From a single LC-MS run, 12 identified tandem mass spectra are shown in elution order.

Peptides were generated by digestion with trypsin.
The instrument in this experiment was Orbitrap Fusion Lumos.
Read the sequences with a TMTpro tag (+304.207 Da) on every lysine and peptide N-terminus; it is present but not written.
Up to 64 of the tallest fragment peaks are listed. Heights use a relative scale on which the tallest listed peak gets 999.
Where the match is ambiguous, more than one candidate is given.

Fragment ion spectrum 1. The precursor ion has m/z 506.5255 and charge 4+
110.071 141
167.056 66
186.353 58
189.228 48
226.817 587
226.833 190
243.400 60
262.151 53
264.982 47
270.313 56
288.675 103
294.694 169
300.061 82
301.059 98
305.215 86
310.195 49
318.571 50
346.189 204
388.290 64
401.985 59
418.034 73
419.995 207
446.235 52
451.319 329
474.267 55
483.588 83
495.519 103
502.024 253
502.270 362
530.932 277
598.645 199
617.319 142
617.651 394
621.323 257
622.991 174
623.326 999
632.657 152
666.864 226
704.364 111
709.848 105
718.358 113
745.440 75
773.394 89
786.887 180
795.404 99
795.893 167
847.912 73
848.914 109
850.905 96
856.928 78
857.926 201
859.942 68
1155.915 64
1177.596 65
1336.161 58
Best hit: RDDASREETAHK
Certainty: highly likely, 90%
Bonds covered: 4 of 11 | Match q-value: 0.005 | Order taken from the database: R1-D2, A4-A10
Peaks accounted for:
110.071 imm. H
288.675 b2²⁺
294.694 y2²⁺
305.215 cleaved tag
346.189 b3²⁺
451.319 y1
502.024 p-H2O⁴⁺
502.270 p-NH3⁴⁺
666.864 y9²⁺
709.848 b10-NH3²⁺
718.358 b10²⁺
786.887 b11²⁺

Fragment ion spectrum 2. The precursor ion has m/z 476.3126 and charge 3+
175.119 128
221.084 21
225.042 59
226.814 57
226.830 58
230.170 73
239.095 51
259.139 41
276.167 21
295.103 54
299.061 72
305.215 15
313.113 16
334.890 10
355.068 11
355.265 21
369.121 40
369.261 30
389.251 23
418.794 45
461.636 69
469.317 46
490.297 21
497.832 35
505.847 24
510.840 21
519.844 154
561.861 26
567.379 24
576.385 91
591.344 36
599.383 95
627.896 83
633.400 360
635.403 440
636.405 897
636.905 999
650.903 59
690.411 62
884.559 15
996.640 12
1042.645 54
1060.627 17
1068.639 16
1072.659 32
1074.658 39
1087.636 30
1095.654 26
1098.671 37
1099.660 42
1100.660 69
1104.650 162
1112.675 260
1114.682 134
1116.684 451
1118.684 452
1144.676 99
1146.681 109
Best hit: KVTTLTR
Certainty: highly likely, 90%
Bonds covered: 6 of 6 | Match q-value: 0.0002 | Order taken from the database: none
Peaks accounted for:
175.119 y1
259.139 y2-NH3
276.167 y2
305.215 cleaved tag
369.261 b1²⁺
389.251 y3
418.794 b2²⁺
469.317 b3²⁺
490.297 y4
510.840 b4-H2O²⁺
519.844 b4²⁺
567.379 b5-H2O²⁺
576.385 b5²⁺
591.344 y5
690.411 y6

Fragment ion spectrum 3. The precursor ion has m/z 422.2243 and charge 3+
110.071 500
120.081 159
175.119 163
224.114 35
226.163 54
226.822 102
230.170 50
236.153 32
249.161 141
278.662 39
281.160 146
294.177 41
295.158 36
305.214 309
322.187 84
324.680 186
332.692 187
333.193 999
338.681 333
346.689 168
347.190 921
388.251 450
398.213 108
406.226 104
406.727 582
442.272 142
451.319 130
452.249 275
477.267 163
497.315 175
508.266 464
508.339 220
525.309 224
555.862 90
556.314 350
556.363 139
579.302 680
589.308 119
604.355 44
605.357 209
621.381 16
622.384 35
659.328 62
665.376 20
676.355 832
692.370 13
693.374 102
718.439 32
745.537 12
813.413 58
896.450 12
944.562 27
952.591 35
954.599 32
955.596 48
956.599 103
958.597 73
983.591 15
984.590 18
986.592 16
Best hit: M[Oxidation]HPAWFR
Certainty: almost certain, 99%
Bonds covered: 6 of 6 | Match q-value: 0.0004 | Order taken from the database: none
Peaks accounted for:
110.071 imm. H
120.081 imm. F
175.119 y1
295.158 b2²⁺
305.214 cleaved tag
322.187 y2
338.681 y5²⁺
452.249 b1
508.266 y3
525.309 b2-CH4SO
579.302 y4
589.308 b2
659.328 y5-NH3
676.355 y5
813.413 y6

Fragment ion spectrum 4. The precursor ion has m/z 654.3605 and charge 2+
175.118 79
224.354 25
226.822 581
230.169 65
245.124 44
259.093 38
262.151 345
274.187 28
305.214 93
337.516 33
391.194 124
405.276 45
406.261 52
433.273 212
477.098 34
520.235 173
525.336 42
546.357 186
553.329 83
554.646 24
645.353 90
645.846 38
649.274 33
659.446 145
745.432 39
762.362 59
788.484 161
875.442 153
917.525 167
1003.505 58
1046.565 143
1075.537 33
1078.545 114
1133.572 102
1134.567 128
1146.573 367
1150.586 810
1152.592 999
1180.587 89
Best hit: QLLEEESR
Certainty: almost certain, 99%
Bonds covered: 7 of 7 | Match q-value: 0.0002 | Order taken from the database: none
Peaks accounted for:
175.118 y1
245.124 y2-NH3
262.151 y2
305.214 cleaved tag
391.194 y3
405.276 a1
433.273 b1
520.235 y4
546.357 b2
645.353 p-H2O²⁺
645.846 p-NH3²⁺
649.274 y5
659.446 b3
762.362 y6
788.484 b4
875.442 y7
917.525 b5
1046.565 b6

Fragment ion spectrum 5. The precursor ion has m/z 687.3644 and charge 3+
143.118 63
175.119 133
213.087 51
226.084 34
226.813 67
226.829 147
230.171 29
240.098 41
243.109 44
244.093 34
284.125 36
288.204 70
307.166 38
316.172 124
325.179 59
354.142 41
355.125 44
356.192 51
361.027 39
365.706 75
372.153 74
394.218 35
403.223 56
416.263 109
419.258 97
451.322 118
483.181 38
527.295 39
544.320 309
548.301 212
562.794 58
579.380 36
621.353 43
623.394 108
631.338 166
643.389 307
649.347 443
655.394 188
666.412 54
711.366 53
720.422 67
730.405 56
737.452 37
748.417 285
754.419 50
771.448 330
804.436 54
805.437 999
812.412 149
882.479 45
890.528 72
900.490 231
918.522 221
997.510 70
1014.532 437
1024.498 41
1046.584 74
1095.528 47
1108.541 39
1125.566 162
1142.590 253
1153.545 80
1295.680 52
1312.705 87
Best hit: NYETPDAVEASQK
Certainty: highly likely, 90%
Bonds covered: 9 of 12 | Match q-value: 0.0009 | Order taken from the database: Y2-E3, P5-D6, V8-E9
Peaks accounted for:
419.258 b1
451.322 y1
579.380 y2
666.412 y3
711.366 b3
720.422 y4-NH3
737.452 y4
812.412 b4
1024.498 b6
1095.528 b7
Probable co-eluting peptide: NETVGIQNEQVQQIR (3+), giving y1 175.119, y2 288.204, y3 416.263, y4 544.320, b2 548.301, y5 643.389, b3 649.347, b4 748.417, y6 771.448, b5 805.437, y7 900.490, b6 918.522, y8 1014.532, b7 1046.584, y9 1142.590, y11 1312.705

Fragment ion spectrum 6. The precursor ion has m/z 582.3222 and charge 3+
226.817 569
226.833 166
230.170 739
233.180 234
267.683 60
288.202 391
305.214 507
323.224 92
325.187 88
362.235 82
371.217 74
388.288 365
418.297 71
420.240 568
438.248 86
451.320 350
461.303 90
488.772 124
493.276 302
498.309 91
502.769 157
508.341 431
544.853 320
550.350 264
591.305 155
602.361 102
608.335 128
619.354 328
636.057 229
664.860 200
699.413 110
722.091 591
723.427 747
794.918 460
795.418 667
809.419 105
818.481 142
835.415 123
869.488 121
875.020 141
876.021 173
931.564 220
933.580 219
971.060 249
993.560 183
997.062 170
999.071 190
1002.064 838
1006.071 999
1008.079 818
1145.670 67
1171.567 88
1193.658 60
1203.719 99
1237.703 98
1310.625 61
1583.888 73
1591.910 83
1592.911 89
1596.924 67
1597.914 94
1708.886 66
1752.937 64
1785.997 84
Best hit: LRDGEEPLNELR
Certainty: highly likely, 90%
Bonds covered: 6 of 11 | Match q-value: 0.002 | Order taken from the database: D3-E5, P7-N9, L11-R12
Peaks accounted for:
288.202 y2
305.214 cleaved tag
371.217 y6²⁺
418.297 b1
438.248 b5²⁺
502.769 b6²⁺
664.860 b9²⁺
1171.567 y10
1310.625 y11-NH3

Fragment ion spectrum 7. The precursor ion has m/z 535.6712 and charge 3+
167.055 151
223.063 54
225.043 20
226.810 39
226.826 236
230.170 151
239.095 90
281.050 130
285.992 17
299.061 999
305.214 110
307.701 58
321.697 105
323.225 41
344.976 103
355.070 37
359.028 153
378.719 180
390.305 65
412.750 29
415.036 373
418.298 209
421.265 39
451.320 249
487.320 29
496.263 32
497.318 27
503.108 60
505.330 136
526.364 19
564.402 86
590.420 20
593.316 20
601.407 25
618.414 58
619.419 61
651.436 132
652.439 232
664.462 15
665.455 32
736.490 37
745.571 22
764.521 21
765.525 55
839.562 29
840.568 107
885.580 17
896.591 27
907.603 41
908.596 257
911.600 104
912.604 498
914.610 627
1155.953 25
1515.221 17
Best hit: LSHNIATLK
Certainty: almost certain, 99%
Bonds covered: 8 of 8 | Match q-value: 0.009 | Order taken from the database: none
Peaks accounted for:
305.214 cleaved tag
321.697 b3²⁺
378.719 b4²⁺
390.305 a1
418.298 b1
451.320 y1
487.320 b2-H2O
505.330 b2
564.402 y2
665.455 y3
736.490 y4

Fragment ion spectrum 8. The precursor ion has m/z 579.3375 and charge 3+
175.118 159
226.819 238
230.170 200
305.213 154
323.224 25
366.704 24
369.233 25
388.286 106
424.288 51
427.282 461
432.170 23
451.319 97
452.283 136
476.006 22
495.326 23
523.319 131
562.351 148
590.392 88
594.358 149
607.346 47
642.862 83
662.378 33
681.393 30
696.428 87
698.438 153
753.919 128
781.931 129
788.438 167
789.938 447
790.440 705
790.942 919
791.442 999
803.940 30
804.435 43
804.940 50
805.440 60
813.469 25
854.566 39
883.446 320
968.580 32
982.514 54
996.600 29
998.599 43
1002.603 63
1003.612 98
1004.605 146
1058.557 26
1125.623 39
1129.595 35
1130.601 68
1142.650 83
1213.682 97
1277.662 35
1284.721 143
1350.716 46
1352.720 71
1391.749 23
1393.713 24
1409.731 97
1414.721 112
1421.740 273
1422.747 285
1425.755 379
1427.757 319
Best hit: FAASSDVFKR
Certainty: almost certain, 99%
Bonds covered: 9 of 9 | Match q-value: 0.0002 | Order taken from the database: none
Peaks accounted for:
175.118 y1
305.213 cleaved tag
369.233 y3-NH3²⁺
424.288 a1
427.282 y4²⁺
452.283 b1
495.326 a2
523.319 b2
590.392 y2-NH3
594.358 b3
607.346 y8²⁺
642.862 y9²⁺
681.393 b4
883.446 b6
968.580 y5
982.514 b7
1125.623 y7-NH3
1129.595 b8
1142.650 y7
1213.682 y8
1284.721 y9

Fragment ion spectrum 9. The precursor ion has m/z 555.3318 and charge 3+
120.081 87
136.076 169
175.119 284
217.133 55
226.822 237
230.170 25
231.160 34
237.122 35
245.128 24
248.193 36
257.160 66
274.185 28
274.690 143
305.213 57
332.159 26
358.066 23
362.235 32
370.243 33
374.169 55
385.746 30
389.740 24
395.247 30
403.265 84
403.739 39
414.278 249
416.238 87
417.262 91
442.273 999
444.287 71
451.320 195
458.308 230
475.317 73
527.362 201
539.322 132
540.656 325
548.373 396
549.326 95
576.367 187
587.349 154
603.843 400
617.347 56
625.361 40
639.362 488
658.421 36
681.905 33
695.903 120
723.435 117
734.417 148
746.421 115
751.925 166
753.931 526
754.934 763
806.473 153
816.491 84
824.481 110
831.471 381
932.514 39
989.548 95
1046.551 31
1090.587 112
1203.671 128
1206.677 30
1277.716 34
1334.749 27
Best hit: RITGTPFEALVR
Certainty: almost certain, 99%
Bonds covered: 11 of 11 | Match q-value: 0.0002 | Order taken from the database: none
Peaks accounted for:
120.081 imm. F
175.119 y1
231.160 b1²⁺
257.160 y2-NH3
274.185 y2
305.213 cleaved tag
370.243 y3-NH3
374.169 int(PFE)
416.238 y7²⁺
417.262 b5²⁺
458.308 y4
539.322 b7²⁺
549.326 p-H2O³⁺
587.349 y5
603.843 b8²⁺
639.362 b9²⁺
658.421 b3-NH3
695.903 b10²⁺
734.417 y6
816.491 b5-NH3
831.471 y7
932.514 y8
989.548 y9
1090.587 y10
1203.671 y11
1206.677 b8
1277.716 b9

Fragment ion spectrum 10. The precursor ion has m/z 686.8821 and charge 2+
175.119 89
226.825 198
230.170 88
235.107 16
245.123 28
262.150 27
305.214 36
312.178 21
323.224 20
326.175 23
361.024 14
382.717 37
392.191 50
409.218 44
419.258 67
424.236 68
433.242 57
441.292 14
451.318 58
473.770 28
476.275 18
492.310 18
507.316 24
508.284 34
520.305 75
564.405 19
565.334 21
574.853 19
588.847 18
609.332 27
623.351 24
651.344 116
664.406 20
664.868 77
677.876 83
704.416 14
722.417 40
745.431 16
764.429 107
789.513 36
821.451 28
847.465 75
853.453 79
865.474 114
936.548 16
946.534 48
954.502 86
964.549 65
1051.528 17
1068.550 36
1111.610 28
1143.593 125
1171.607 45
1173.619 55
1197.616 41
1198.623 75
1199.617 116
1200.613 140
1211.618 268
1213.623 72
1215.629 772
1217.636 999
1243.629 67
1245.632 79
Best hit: NTMLTVFSR
Certainty: almost certain, 99%
Bonds covered: 8 of 8 | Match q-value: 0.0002 | Order taken from the database: none
Peaks accounted for:
175.119 y1
245.123 y2-NH3
262.150 y2
305.214 cleaved tag
392.191 y3-NH3
409.218 y3
419.258 b1
492.310 a2
508.284 y4
520.305 b2
609.332 y5
623.351 a3
651.344 b3
677.876 p-H2O²⁺
704.416 y6-H2O
722.417 y6
764.429 b4
847.465 b5-H2O
853.453 y7
865.474 b5
936.548 a6
946.534 b6-H2O
954.502 y8
964.549 b6
1111.610 b7

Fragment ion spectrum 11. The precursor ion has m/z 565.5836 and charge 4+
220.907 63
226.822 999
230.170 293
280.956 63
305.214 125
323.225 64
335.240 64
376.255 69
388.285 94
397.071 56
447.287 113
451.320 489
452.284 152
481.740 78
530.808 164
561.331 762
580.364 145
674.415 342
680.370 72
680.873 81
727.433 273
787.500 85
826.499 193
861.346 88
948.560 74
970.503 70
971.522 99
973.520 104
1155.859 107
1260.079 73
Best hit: AANILIANNPHVFEK
Certainty: almost certain, 99%
Bonds covered: 11 of 14 | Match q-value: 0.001 | Order taken from the database: A7-N9, P10-H11
Peaks accounted for:
305.214 cleaved tag
376.255 b1
447.287 b2
451.320 y1
530.808 y6²⁺
561.331 b3
580.364 y2
674.415 b4
680.370 y9²⁺
680.873 y9²⁺ M+1
727.433 y3
787.500 b5
826.499 y4

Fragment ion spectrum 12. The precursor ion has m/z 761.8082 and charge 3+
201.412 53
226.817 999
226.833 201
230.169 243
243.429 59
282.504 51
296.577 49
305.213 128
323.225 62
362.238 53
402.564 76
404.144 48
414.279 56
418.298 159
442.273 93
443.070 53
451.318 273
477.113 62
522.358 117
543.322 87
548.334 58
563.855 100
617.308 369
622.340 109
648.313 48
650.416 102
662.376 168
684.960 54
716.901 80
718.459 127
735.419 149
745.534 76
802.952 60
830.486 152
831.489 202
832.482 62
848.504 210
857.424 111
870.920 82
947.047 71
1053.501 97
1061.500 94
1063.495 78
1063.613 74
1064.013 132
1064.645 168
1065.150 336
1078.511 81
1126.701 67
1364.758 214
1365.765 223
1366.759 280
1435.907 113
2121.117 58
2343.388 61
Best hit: SETLLPLVGDKAK
Certainty: almost certain, 99%
Bonds covered: 6 of 12 | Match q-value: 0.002 | Order taken from the database: S1-T3, P6-V8, G9-K11
Peaks accounted for:
305.213 cleaved tag
451.318 y1
522.358 y2
563.855 y5²⁺
622.340 b3
718.459 y8²⁺
735.419 b4
830.486 b5-H2O
848.504 b5
1126.701 y5
1435.907 y8